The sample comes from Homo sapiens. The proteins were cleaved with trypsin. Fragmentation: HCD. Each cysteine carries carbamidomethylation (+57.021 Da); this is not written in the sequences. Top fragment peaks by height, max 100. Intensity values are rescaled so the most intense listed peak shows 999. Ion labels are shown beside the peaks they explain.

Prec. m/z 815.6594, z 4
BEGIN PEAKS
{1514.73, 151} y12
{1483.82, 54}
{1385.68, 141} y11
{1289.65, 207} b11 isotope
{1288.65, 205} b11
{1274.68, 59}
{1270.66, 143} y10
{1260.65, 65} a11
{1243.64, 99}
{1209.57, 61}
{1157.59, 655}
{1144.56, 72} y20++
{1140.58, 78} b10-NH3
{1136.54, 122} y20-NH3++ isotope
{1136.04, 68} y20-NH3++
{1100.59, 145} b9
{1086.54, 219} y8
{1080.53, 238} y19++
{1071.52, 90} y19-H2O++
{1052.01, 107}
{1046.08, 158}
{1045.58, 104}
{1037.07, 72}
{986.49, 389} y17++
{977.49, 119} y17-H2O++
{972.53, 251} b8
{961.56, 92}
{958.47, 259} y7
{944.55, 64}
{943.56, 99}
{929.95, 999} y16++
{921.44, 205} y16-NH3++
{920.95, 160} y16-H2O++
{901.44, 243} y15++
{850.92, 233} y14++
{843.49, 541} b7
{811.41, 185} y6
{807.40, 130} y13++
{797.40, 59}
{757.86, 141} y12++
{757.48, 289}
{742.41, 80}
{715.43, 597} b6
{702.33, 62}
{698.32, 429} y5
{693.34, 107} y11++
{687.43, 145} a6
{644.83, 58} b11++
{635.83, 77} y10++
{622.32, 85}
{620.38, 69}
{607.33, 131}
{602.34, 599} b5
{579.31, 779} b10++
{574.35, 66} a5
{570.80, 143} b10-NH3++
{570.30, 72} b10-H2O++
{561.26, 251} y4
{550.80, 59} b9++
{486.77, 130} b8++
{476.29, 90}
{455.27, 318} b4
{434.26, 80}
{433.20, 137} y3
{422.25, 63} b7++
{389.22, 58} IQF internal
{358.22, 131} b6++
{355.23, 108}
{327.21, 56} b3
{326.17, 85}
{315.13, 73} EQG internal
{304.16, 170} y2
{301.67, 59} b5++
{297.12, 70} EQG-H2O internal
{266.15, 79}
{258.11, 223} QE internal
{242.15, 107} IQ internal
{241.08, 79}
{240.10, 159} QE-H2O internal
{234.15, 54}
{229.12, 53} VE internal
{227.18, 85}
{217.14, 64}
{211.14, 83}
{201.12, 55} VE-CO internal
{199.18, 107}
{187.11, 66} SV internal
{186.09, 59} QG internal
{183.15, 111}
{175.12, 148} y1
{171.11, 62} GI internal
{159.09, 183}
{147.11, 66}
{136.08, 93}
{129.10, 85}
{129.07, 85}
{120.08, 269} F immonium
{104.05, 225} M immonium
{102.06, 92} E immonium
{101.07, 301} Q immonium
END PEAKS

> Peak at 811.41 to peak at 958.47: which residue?
It works out to 147.06, which fits phenylalanine (F) (residue mass 147.07).

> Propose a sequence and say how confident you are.
  RGIQFLQEQGMLGTSVEDIAQFLHQEER (99%)

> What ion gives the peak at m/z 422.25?
What appears at m/z 422.25 is b7++, namely the first 7 residues (RGIQFLQ), charge 2+.

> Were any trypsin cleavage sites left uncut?
The enzyme failed to cut after R1, giving a count of 1.

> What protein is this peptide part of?
Brefeldin A-inhibited guanine nucleotide-exchange protein 2 (ARFGEF2, Q9Y6D5), residues 660 to 687.